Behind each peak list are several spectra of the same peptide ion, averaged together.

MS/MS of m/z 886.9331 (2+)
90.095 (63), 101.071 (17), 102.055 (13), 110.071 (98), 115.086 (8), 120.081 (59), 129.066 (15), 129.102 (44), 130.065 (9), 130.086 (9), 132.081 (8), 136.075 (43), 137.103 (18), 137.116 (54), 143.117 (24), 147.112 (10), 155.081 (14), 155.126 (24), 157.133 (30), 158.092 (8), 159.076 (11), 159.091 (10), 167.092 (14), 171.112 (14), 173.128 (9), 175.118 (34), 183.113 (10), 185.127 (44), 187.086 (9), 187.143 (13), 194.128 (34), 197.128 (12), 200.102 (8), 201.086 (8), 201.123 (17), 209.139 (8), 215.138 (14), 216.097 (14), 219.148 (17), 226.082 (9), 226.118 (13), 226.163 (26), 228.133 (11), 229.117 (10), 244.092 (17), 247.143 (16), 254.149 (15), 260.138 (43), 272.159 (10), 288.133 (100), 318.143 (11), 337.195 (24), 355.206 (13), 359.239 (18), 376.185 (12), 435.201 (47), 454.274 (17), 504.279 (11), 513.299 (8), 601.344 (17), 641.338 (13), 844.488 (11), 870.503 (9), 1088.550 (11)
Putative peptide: AINEDAAGNYIHYGVR[Label:13C(6)15N(4)] (90%)
Protein: Transketolase 1 (tktA, P27302)
Location: 395-410
Taxon: Escherichia coli
What each peak is:
110.071 Imm-H
185.127 b2
136.075 Imm-Y
157.133 a2
102.055 Imm-E
641.338 y5
1088.550 y9
504.279 y4

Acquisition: Derived from Escherichia coli. Which fragmentation method? HCD.